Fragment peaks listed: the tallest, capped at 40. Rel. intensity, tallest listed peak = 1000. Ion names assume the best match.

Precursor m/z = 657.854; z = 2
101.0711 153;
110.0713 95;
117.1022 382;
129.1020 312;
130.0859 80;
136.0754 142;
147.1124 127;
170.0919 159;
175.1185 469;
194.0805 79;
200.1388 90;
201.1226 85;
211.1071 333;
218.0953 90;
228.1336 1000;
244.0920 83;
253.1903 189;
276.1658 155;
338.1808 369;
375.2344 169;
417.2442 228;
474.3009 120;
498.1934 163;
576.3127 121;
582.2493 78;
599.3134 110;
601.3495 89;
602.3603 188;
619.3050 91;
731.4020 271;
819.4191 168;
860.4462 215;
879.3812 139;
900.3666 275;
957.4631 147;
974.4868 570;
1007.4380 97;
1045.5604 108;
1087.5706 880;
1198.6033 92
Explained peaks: 175.1185 -> y1 | 276.1658 -> y2 | 375.2344 -> y3 | 474.3009 -> y4 | 602.3603 -> y5 | 731.4020 -> y6 | 860.4462 -> y7 | 974.4868 -> y8 | 1087.5706 -> y9 | 228.1336 -> b2 | 957.4631 -> y8-NH3 | 1198.6033 -> y10-NH3 | 599.3134 -> y10-H2O²⁺ | 211.1071 -> b2-NH3 | 200.1388 -> a2 | 201.1226 -> internal VT | 244.0920 -> internal NE | 101.0711 -> imm. Q
Sequence: VQLNEEQVVTR
Confidence in the match: 0.99
Formula: C55H95N17O20; Calculated monoisotopic mass: 1313.6939 Da; Matched intensity: 59%; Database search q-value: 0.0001; Protein: RH48588p (AIMP3, Q8MTU4); Location: 40-50; Organism: Drosophila melanogaster; Precursor neutral mass: 1313.693 Da; Order taken from the database: V1-Q2

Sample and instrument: Sample from Drosophila melanogaster. The proteins had been digested by trypsin. Fragmentation by HCD; spectra measured on Q Exactive.